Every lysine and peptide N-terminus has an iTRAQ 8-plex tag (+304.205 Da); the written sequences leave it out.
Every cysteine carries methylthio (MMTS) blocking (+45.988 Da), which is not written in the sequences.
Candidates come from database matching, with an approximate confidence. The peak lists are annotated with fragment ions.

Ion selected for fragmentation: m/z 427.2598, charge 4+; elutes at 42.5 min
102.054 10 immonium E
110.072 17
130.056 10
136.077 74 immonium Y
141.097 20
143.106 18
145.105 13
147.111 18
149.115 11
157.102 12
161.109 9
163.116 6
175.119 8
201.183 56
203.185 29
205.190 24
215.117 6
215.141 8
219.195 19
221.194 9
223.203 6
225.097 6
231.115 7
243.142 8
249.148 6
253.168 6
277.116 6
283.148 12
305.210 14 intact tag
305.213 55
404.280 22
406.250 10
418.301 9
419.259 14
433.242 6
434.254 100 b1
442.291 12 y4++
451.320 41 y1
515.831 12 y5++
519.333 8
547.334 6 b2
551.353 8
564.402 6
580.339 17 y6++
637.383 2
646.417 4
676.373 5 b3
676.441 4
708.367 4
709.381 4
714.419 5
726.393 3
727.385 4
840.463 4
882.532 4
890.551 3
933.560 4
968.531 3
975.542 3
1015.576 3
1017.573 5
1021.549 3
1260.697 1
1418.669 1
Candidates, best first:
#1 ELEFYLRK (95%)
Formula: C66[13C]14H128N18[15N]2O20; Theoretical neutral mass: 1705.0024 Da; Error: +4.5 ppm; Share of listed intensity explained: 35%; Protein match: Small ribosomal subunit protein eS8 (RPS8, P62241); Residues: 194-201; Species: Homo sapiens; Measured neutral mass: 1705.010 Da

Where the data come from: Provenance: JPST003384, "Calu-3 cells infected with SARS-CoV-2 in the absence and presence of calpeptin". Sample from Homo sapiens. Conditions of this sample: strain: Calu-3; material: cells. The digestion used trypsin. The instrument in this experiment was TripleTOF 5600.